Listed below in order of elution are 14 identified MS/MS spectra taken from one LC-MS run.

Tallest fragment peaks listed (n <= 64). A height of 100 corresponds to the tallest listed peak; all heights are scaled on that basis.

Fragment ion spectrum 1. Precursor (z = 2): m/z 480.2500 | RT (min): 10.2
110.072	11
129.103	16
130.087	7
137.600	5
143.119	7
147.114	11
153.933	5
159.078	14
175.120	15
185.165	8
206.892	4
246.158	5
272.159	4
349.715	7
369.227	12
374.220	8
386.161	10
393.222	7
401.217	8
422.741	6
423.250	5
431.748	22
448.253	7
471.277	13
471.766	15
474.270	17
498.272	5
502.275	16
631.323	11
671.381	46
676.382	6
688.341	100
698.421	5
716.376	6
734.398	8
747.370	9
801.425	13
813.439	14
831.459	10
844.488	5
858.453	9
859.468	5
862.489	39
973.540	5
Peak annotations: y1 +R = 175.120 | y2 +A = 246.158 | y3 +Q = 374.220 | y4 +Q = 502.275 | y5 +E = 631.323 | y6 +G = 688.341 | y7 +L = 801.425 | y7++ = 401.217 | y8 +G = 858.453 | b2 +TG = 159.078 | b3 +L = 272.159
Putative peptide: TGLGEQQAR - very strong

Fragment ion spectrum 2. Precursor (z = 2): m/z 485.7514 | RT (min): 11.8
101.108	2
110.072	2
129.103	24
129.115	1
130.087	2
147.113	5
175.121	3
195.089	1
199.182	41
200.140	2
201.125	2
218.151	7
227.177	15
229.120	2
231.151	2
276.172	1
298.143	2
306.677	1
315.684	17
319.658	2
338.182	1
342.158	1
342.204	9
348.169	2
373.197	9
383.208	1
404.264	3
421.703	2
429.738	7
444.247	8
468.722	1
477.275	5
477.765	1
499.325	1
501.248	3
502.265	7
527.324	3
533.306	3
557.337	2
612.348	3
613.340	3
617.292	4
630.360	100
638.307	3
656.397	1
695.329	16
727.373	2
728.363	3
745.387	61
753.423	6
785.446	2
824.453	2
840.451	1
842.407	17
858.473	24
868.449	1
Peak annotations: y1 +R = 175.121 | y2 +Y = 338.182 | y3 +Y = 501.248 | y4 +H = 638.307 | y4++ = 319.658 | y5 +G = 695.329 | y5++ = 348.169 | y6++ +F = 421.703 | b2 +KF = 276.172 | a1 = 101.108 | immonium H = 110.072 | immonium R = 129.115
Putative peptide: KFGHYYR - strong

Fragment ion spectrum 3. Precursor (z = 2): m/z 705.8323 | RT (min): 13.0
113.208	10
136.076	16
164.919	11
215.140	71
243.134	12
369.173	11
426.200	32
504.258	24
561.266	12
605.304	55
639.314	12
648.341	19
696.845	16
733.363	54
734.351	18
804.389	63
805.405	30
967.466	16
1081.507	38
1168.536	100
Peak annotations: y4 = 504.258 | y5 +T = 605.304 | y6 +Q = 733.363 | y7 +A = 804.389 | y8 +Y = 967.466 | y10 +GG = 1081.507 | y11 +S = 1168.536 | b2 +EI = 243.134 | b4-H2O = 369.173 | b5-H2O = 426.200 | a2 = 215.140 | immonium Y = 136.076
Putative peptide: EISGGYAQTTNNR - strong

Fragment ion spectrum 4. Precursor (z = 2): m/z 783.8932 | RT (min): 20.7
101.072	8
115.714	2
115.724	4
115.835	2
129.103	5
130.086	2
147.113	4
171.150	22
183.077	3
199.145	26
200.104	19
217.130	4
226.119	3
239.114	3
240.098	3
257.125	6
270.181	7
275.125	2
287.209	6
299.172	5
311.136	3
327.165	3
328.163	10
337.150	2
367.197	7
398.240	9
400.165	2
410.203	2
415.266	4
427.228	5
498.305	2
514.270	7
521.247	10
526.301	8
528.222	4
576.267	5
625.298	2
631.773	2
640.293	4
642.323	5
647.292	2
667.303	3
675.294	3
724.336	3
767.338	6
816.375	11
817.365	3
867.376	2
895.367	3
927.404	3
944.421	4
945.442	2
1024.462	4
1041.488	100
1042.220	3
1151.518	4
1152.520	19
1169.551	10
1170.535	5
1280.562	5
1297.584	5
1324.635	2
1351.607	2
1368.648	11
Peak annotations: y1 +K = 147.113 | y3 +GY = 367.197 | y4 +F = 514.270 | y5 +Q = 642.323 | y6 +C[+71.0371] = 816.375 | y7 +Q = 944.421 | y8 +P = 1041.488 | y8++ = 521.247 | y9 +Q = 1169.551 | y10 +Q = 1297.584 | y11 +A = 1368.648 | b2 +VV = 199.145 | b3 +A = 270.181 | b4 +Q = 398.240 | b5 +Q = 526.301 | y1-H2O = 129.103 | y1-NH3 = 130.086 | y5-NH3 = 625.298 | y7-NH3 = 927.404 | y8-NH3 = 1024.462 | y9-NH3 = 1152.520 | y10-NH3 = 1280.562 | y11-NH3 = 1351.607 | a2 = 171.150 | a5 = 498.305 | int(AQ) = 200.104 | int(QP) = 226.119 | int(QQ) = 257.125 | int(VAQ) = 299.172 | int(AQQ) = 328.163 | int(PQC[+71.0371]) = 400.165 | int(QPQC[+71.0371]) = 528.222 | int(PQC[+71.0371]QF) = 675.294 | immonium Q = 101.072
Putative peptide: VVAQQPQC[+71.0371]QFGYK - very strong

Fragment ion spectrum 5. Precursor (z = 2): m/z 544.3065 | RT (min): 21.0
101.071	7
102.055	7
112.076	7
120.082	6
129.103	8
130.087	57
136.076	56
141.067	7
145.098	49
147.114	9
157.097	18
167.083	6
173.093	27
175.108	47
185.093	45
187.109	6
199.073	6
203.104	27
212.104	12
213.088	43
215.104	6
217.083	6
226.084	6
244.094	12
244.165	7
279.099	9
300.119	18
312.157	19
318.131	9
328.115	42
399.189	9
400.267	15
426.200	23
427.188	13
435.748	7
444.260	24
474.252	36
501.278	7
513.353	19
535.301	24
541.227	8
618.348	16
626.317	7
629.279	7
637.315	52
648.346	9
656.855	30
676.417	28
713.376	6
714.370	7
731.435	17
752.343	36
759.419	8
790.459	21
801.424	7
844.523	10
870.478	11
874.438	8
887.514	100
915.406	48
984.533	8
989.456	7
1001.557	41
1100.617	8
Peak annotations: y1 +K = 147.114 | y5 = 618.348 | y6 +L = 731.435 | y7 +L = 844.523 | b2 +EN = 244.094 | y1-H2O = 129.103 | y1-NH3 = 130.087 | b2-H2O = 226.084 | a1 = 102.055 | p-H2O++ = 535.301
Putative peptide: ENLLDKVEK - strong

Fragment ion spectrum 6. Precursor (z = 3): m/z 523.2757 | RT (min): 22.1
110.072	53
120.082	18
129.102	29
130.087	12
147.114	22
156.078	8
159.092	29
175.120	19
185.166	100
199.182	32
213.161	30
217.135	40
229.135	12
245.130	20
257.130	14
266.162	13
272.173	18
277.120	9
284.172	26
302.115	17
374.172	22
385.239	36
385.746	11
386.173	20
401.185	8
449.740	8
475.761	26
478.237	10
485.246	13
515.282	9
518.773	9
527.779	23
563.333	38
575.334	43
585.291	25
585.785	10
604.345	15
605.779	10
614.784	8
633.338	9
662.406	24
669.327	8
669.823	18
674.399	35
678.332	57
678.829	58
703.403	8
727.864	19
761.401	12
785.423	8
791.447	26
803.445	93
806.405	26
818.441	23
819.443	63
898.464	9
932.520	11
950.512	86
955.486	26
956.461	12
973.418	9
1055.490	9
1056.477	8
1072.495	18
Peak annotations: y1 +K = 147.114 | y2 +H = 284.172 | y5 +SYV = 633.338 | y6 +Q = 761.401 | y7 +H = 898.464 | y7++ = 449.740 | y8 +G = 955.486 | y8++ = 478.237 | y9++ +V = 527.779 | y10++ +D = 585.291 | y11++ +W = 678.332 | y12++ +V = 727.864 | b2 +IV = 213.161 | y1-H2O = 129.102 | y1-NH3 = 130.087 | y2-H2O = 266.162 | y9-H2O++ = 518.773 | y11-H2O++ = 669.327 | y11-NH3++ = 669.823 | a2 = 185.166 | int(VWD) = 401.185 | immonium H = 110.072 | immonium W = 159.092 | y11++ iso1 = 678.829
Putative peptide: IVWDVGHQSYVHK - very strong

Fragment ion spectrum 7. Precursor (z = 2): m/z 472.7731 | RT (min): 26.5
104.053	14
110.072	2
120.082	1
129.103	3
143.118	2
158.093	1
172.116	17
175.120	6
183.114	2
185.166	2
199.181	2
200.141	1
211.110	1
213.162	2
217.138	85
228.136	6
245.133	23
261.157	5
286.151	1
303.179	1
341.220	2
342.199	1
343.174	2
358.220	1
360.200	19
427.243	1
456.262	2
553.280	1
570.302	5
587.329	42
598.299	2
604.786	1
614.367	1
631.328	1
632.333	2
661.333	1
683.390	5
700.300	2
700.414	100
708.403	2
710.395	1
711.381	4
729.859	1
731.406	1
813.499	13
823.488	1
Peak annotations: y1 +R = 175.120 | y2 +Q = 303.179 | y3 +G = 360.200 | y5 +NI = 587.329 | y6 +L = 700.414 | y7 +I = 813.499 | b2 +MI = 245.133 | b3 +L = 358.220 | y1-NH3 = 158.093 | y2-NH3 = 286.151 | y3-NH3 = 343.174 | y4-NH3 = 456.262 | y5-NH3 = 570.302 | y6-NH3 = 683.390 | y6-NH3++ = 342.199 | a2 = 217.138 | int(LN-CO) = 200.141 | int(LN) = 228.136 | int(ILN) = 341.220 | immonium M = 104.053
Putative peptide: MILNIGQR - very strong

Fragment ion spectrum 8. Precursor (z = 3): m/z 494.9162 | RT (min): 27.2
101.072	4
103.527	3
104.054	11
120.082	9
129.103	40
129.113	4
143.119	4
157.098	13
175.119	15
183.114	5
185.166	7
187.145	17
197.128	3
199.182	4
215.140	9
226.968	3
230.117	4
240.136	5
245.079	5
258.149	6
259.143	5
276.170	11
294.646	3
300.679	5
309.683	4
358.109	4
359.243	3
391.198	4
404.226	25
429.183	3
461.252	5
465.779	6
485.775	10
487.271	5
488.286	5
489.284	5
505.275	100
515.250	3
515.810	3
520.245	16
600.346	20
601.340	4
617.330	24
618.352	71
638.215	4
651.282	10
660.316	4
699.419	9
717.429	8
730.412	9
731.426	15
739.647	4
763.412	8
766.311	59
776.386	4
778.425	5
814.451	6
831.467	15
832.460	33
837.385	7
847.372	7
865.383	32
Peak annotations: y1 +R = 175.119 | y3 +QT = 404.226 | y4 +T = 505.275 | y5 +L = 618.352 | y5++ = 309.683 | y6 +V = 717.429 | y7 +D = 832.460 | b2 +KF = 276.170 | b3 +D = 391.198 | b4 +E = 520.245 | b5 +M = 651.282 | b6 +D = 766.311 | b7 +V = 865.383 | y4-H2O = 487.271 | y5-H2O = 600.346 | y5-NH3 = 601.340 | y5-H2O++ = 300.679 | y6-H2O = 699.419 | y7-H2O = 814.451 | b2-NH3 = 259.143 | b7-H2O = 847.372 | a7 = 837.385 | int(LT-CO) = 187.145 | int(LT-H2O) = 197.128 | int(LT) = 215.140 | int(DE) = 245.079 | immonium Q = 101.072 | immonium M = 104.054 | immonium F = 120.082 | immonium R = 129.113
Putative peptide: KFDEMDVLTQTR - very strong
Likely co-fragmented peptide: GVTLEELAR, 2+, precursor 494.28. Ions: b2 = 157.098 | y3 = 359.243 | y4 = 488.286 | y5 = 617.330 | y6 = 730.412

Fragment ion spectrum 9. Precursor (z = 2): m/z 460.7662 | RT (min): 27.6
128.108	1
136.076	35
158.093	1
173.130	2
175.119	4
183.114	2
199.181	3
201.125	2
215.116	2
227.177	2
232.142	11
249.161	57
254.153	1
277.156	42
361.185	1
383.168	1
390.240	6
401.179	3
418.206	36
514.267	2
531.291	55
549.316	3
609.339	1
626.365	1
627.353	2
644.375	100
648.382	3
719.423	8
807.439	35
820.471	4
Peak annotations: y1 +R = 175.119 | y2 +G = 232.142 | y3 +E = 361.185 | y4 +G = 418.206 | y5 +L = 531.291 | y6 +L = 644.375 | y7 +Y = 807.439 | b2 +IY = 277.156 | b3 +L = 390.240 | y1-NH3 = 158.093 | y2-NH3 = 215.116 | y4-NH3 = 401.179 | y5-NH3 = 514.267 | y6-H2O = 626.365 | y6-NH3 = 627.353 | a2 = 249.161 | int(LL-CO) = 199.181 | int(LL) = 227.177 | immonium Y = 136.076
Putative peptide: IYLLGEGR - very strong
Likely co-fragmented peptide: VTAVNIFR, 2+, precursor 460.27. Ions: b2 = 201.125 | y4 = 549.316 | y5 = 648.382 | y6 = 719.423 | y7 = 820.471

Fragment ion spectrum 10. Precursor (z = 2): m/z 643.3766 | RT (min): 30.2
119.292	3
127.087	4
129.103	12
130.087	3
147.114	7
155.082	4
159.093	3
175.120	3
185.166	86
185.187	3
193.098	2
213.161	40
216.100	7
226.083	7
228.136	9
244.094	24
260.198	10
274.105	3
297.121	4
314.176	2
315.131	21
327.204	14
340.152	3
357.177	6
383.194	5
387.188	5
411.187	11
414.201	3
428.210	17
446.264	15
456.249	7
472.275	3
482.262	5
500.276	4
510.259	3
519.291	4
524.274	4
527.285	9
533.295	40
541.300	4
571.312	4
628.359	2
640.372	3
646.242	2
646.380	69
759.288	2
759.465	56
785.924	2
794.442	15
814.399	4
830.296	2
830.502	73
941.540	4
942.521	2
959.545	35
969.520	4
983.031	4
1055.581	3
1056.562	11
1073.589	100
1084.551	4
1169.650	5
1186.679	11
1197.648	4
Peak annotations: y1 +K = 147.114 | y2 +L = 260.198 | y4 +GE = 446.264 | y5 +S = 533.295 | y6 +L = 646.380 | y7 +I = 759.465 | y8 +A = 830.502 | y9 +E = 959.545 | y10 +N = 1073.589 | y11 +L = 1186.679 | b2 +VL = 213.161 | b3 +N = 327.204 | b4 +E = 456.249 | b5 +A = 527.285 | b6 +I = 640.372 | y1-H2O = 129.103 | y1-NH3 = 130.087 | y9-H2O = 941.540 | y9-NH3 = 942.521 | y10-H2O = 1055.581 | y10-NH3 = 1056.562 | y11-NH3 = 1169.650 | b5-NH3 = 510.259 | a2 = 185.166 | int(NE-CO) = 216.100 | int(NE-H2O) = 226.083 | int(LN) = 228.136 | int(NE) = 244.094 | int(SGE) = 274.105 | int(NEA-H2O) = 297.121 | int(NEA) = 315.131 | int(LNE) = 357.177 | int(LSGE) = 387.188
Putative peptide: VLNEAILSGELK - very strong

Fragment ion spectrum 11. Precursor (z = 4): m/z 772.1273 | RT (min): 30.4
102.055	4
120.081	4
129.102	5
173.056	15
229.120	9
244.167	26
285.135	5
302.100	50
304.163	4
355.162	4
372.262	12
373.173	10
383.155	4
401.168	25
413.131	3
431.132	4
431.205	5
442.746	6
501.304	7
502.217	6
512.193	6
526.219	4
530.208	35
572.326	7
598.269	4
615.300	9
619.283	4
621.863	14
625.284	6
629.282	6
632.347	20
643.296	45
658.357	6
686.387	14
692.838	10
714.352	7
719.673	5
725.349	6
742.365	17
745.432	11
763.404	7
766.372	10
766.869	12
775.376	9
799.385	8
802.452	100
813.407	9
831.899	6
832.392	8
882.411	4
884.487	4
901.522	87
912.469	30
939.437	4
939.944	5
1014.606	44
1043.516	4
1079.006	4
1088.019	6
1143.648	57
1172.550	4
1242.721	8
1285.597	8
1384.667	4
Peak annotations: y2 +ER = 304.163 | y4 +WE = 619.283 | y6 +GV = 775.376 | y12 = 1285.597 | y12++ = 643.296 | y13 +V = 1384.667 | y13++ = 692.838 | y14++ +F = 766.372 | y15++ +M = 831.899 | y16++ +T = 882.411 | y17++ +N = 939.437 | b2 +FH = 285.135 | b6 = 813.407 | b7 +V = 912.469 | immonium E = 102.055 | immonium F = 120.081 | y14++ iso1 = 766.869 | y17++ iso1 = 939.944
Putative peptide: FHDKWVVPAQNTMFVGGSTAHGVWEER - very strong

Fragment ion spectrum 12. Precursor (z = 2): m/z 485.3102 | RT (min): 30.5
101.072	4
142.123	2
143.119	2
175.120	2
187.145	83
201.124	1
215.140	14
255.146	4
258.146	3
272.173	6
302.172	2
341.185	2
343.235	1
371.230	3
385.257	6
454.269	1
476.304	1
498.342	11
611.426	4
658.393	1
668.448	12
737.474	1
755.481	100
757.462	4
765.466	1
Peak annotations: y1 +R = 175.120 | y2 +P = 272.173 | y3 +I = 385.257 | y4 +L = 498.342 | y5 +L = 611.426 | y6 +G = 668.448 | y7 +S = 755.481 | b2 +TI = 215.140 | b3 +S = 302.172 | y2-NH3 = 255.146 | y7-H2O = 737.474 | b4-H2O = 341.185 | b5-H2O = 454.269 | a2 = 187.145 | p-H2O++ = 476.304 | int(IS) = 201.124 | int(ISG) = 258.146 | int(ISGL) = 371.230
Putative peptide: TISGLLIPR - very strong

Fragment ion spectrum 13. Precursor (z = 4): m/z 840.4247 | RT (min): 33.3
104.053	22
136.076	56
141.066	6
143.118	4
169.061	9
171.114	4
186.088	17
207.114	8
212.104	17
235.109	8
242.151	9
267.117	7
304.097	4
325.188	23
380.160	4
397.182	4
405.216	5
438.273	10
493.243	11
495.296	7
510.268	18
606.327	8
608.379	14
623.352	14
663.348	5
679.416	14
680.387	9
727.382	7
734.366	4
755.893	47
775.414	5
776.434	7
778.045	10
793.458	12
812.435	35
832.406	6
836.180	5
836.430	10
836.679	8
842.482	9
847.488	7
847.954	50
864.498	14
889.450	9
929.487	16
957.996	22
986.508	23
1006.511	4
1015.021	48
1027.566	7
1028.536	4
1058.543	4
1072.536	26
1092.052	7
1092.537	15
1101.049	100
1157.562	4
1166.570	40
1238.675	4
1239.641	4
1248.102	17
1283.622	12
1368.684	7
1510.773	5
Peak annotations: y11 = 1238.675 | y13++ +SQ = 727.382 | y14 +G = 1510.773 | y14++ = 755.893 | y15++ +I = 812.435 | y16++ +A = 847.954 | y17++ +Y = 929.487 | y18++ +G = 957.996 | y19++ +G = 986.508 | y20++ +G = 1015.021 | y21++ +D = 1072.536 | y22++ +G = 1101.049 | y22+++ = 734.366 | y23++ +M = 1166.570 | y23+++ = 778.045 | y24++ +Y = 1248.102 | y24+++ = 832.406 | y25++ +A = 1283.622 | y27++ +GI = 1368.684 | y31+++ = 1058.543 | b2 +AN = 186.088 | b4 +PN = 397.182 | b5 +L = 510.268 | b6 +I = 623.352 | b7 +G = 680.387 | b8 +I = 793.458 | b9 +A = 864.498 | b10 +Y = 1027.566 | y20-NH3++ = 1006.511 | y22-H2O++ = 1092.052 | y22-NH3++ = 1092.537 | y23-H2O++ = 1157.562 | b2-NH3 = 169.061 | b4-NH3 = 380.160 | b5-NH3 = 493.243 | b6-NH3 = 606.327 | b7-NH3 = 663.348 | b8-NH3 = 776.434 | b9-NH3 = 847.488 | p-NH3++++ = 836.180 | int(IG-CO) = 143.118 | int(IG) = 171.114 | int(AY-CO) = 207.114 | int(NP) = 212.104 | int(AY) = 235.109 | int(GIA) = 242.151 | int(MGD) = 304.097 | int(PNL) = 325.188 | int(GIAY) = 405.216 | int(PNLI) = 438.273 | int(PNLIG) = 495.296 | int(PNLIGI) = 608.379 | immonium M = 104.053 | immonium Y = 136.076 | p-NH3++++ iso1 = 836.430 | p-NH3++++ iso2 = 836.679
Putative peptide: ANPNLIGIAYMGDGGGYAIGSQH[+15.9949]LVNAAARNEK - very strong

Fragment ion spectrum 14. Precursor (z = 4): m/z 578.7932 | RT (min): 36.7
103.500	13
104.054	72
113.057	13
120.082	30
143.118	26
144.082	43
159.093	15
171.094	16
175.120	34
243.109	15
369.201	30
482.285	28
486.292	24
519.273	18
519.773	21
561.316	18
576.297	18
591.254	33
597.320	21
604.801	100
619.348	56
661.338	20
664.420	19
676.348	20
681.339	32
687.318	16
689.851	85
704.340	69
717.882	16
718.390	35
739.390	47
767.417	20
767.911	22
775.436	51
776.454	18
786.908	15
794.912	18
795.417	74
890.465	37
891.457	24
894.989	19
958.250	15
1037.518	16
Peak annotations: y1 +R = 175.120 | y3 +GH = 369.201 | y4 +L = 482.285 | y5 +H = 619.348 | y7 +GV = 775.436 | y8 +D = 890.465 | y9 +F = 1037.518 | y9++ = 519.273 | y10++ +N = 576.297 | y11++ +G = 604.801 | y12++ +L = 661.338 | y13++ +G = 689.851 | y14++ +V = 739.390 | b2 +NQ = 243.109 | b5 +YAN = 591.254 | b6 +L = 704.340 | y13-NH3++ = 681.339 | b6-NH3 = 687.318 | a6 = 676.348 | immonium M = 104.054 | immonium F = 120.082 | y9++ iso1 = 519.773
Putative peptide: NQYANLMVGLGNFDGVHLGHR - very strong

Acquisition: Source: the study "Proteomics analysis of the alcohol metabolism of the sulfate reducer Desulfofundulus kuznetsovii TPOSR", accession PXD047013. The sample was taken from Desulfofundulus sp. TPOSR. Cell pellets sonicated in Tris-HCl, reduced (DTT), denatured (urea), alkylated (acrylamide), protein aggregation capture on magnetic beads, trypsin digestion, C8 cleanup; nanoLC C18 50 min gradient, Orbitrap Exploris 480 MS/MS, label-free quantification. Sample details: strain: TPOSR (DSM 110707); genome: GCF_011393055.1; material: cells; treatment: lactate (20 mM) as electron donor; time: mid-exponential phase. Proteolysis was carried out with trypsin. Instrument: Orbitrap Exploris 480 (fragmentation by HCD).